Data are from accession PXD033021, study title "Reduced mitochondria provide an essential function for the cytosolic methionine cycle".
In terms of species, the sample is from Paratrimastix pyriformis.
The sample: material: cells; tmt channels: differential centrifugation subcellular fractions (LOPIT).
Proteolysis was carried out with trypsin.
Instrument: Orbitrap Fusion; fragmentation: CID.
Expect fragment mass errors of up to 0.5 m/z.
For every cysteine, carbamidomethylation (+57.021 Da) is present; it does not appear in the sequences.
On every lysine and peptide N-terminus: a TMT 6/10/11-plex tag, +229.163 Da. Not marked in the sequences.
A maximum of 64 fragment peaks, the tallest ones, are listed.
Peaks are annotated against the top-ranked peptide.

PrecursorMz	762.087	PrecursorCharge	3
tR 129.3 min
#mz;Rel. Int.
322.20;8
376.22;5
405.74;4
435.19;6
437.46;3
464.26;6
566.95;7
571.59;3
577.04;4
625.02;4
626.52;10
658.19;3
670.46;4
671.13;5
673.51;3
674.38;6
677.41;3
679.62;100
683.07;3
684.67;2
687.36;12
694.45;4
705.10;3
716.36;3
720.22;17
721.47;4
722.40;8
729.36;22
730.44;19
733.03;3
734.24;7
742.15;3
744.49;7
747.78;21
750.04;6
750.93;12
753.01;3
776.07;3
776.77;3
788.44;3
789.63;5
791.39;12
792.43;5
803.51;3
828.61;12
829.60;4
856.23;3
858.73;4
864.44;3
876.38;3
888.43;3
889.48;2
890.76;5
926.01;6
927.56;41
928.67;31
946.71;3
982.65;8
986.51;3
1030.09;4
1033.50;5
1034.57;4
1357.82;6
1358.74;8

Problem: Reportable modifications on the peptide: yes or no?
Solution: Nope.

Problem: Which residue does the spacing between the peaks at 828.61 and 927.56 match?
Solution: Observed difference: 98.95. Matching residue: valine (V). Residue mass: 99.07.

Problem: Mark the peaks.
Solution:
ion	m/z
y2	322.20
y3	435.19
y10++	566.95
b10++	626.52
y12++	679.62
y6-H2O	716.36
y13-H2O++ or y13-NH3++	720.22
b5	729.36
b12++	747.78
b13++	776.07
y7	791.39
y7 M+1	792.43
b6	828.61
b6 M+1	829.60
b7	927.56
b7 M+1	928.67
y9	1033.50
y9 M+1	1034.57
y12	1357.82

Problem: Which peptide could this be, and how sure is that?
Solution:
* QLNGSVVPQVNQGPMAIFR 0.99

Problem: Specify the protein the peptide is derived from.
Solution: Dedicator of cytokinesis protein 7 (PAPYR_8543, A0ABQ8UAH6), residues 1233 to 1251.

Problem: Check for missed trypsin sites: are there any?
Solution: It has none.

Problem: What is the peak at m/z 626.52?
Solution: m/z 626.52 represents b10++, namely the first 10 residues (QLNGSVVPQV), charge 2+.